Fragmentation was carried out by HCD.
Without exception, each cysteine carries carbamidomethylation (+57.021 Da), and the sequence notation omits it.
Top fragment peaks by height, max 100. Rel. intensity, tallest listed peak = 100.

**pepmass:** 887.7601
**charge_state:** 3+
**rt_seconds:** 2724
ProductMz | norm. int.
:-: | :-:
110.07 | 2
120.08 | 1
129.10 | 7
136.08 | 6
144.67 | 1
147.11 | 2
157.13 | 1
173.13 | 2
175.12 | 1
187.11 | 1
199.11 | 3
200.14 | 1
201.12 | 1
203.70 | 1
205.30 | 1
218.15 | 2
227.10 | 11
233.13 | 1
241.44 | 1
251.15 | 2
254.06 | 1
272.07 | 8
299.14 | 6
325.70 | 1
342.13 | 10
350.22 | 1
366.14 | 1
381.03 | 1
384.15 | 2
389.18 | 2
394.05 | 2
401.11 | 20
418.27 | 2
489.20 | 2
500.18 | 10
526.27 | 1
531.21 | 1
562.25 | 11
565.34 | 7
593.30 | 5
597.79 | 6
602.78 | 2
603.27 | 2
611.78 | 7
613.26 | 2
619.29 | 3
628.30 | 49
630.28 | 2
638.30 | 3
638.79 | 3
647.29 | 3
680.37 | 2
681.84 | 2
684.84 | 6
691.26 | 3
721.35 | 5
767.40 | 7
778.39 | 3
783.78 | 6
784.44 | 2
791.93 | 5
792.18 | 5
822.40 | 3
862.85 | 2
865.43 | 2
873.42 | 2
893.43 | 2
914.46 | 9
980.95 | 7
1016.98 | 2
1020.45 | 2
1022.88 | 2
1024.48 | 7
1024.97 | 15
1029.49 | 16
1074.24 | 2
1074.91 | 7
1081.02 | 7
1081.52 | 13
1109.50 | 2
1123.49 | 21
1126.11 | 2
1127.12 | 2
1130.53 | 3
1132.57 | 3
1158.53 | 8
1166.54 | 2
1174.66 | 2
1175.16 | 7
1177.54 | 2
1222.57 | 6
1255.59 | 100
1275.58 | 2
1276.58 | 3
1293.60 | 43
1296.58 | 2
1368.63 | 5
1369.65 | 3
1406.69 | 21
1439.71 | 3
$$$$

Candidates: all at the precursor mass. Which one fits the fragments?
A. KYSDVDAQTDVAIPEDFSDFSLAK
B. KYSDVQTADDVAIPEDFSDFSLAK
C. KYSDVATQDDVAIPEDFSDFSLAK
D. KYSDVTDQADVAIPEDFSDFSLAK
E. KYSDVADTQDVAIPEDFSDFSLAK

Choice B (KYSDVQTADDVAIPEDFSDFSLAK). Matched b and y ions: 21 for A, 24 for B, 22 for C, 21 for D and 21 for E.

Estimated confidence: 99%
Interpreted peaks:
* 120.08 = immonium F
* 129.10 = y1-H2O
* 136.08 = immonium Y
* 147.11 = y1
* 199.11 = int(PE-CO)
* 200.14 = y2-H2O
* 201.12 = y2-NH3
* 218.15 = y2
* 227.10 = int(PE)
* 342.13 = int(PED)
* 418.27 = y4
* 489.20 = int(PEDF)
* 562.25 = b10++
* 565.34 = y5
* 593.30 = b5
* 602.78 = b11-H2O++
* 603.27 = b11-NH3++
* 611.78 = b11++
* 619.29 = y11-H2O++
* 628.30 = y11++
* 638.30 = b12-H2O++
* 638.79 = b12-NH3++
* 647.29 = b12++
* 680.37 = y6
* 684.84 = y12++
* 691.26 = int(PEDFSD)
* 721.35 = b6
* 767.40 = y7
* 822.40 = b7
* 893.43 = b8
* 914.46 = y8
* 1029.49 = y9
* 1123.49 = b10
* 1158.53 = y10
* 1222.57 = b11
* 1255.59 = y11
* 1275.58 = b12-H2O
* 1276.58 = b12-NH3
* 1293.60 = b12
* 1406.69 = b13
* 1439.71 = y13